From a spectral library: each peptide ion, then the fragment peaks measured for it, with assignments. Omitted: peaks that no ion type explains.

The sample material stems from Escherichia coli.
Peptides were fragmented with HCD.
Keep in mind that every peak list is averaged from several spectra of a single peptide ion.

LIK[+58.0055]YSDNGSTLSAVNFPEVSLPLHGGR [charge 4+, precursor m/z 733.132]
214.118 16 internal VN
227.102 19 internal PE
227.175 5 b2
234.123 16 internal NF-28
258.145 5 internal SAV
262.118 7 internal NF
285.155 11 internal AVN
289.161 16 y3
318.682 6 y6^2+
326.171 13 internal PEV
361.187 4 internal VNF
372.188 8 internal SAVN
387.883 4 y11^3+
413.203 5 internal PEVS
426.221 12 y4
468.277 5 y9^2+
509.745 5 b9-18^2+
581.322 74 y11^2+
636.357 84 y6
654.856 25 y12^2+
660.330 7 b12-18^2+
669.331 4 b12^2+
711.877 14 y13^2+
749.442 15 y7
761.412 13 y14^2+
796.930 8 y15^2+
831.935 5 y16-17^2+
836.475 49 y8
840.447 18 y16^2+
892.441 8 b7
896.987 4 y17^2+
935.543 23 y9
949.461 13 b8
1018.483 9 b9-18
1036.493 8 b9
1064.584 15 y10
1119.531 23 b10-18
1137.541 15 b10
1161.636 100 y11
1308.705 9 y12
1422.748 7 y13
Chance of being right: 99%